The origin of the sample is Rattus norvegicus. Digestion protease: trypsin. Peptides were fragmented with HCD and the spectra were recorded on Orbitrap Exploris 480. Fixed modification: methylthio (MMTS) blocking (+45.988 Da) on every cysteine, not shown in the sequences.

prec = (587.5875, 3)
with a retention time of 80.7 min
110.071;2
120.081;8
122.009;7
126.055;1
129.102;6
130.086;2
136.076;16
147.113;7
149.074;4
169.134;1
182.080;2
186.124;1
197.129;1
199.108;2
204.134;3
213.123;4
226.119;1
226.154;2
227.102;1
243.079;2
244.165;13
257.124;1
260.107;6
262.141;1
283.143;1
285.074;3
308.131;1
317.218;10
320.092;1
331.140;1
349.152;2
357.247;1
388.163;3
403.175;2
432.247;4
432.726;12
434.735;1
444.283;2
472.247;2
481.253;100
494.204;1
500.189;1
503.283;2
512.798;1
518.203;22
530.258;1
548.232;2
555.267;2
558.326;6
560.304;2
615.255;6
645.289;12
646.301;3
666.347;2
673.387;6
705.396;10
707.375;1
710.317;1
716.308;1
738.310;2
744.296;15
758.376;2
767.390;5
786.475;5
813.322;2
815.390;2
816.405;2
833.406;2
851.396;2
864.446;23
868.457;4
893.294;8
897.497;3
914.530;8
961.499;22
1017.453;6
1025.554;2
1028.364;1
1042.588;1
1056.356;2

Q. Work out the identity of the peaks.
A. 147.113: y1, 244.165: y2, 357.247: y3, 444.283: y4, 558.326: y5, 705.396: y6, 868.457: y7, 434.735: y7^2, 1017.453: y8, 403.175: b3, 518.203: b4, 615.255: b5, 308.131: b5^2, 744.296: b6, 893.294: b7, 1056.356: b8, 129.102: y1-H2O, 130.086: y1-NH3, 226.154: y2-H2O, 500.189: b4-H2O, 716.308: a6, 1028.364: a8, 331.140: int FNS-H2O, 349.152: int FNS, 120.081: imm F, 136.076: imm Y

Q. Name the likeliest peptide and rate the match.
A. RMDDPECYFNSLPK (firm)

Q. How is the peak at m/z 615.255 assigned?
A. At m/z 615.255: b5, corresponding to the first 5 residues (RMDDP), charge 1+.

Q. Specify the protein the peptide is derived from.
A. Kynurenine--oxoglutarate transaminase 3 (Kyat3, Q58FK9), residues 331 to 344; the same sequence is also encoded elsewhere (other genes: 1).

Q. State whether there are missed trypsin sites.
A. Missed after R1; count 1.

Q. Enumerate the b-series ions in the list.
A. b3, b4, b5, b6, b7 and b8.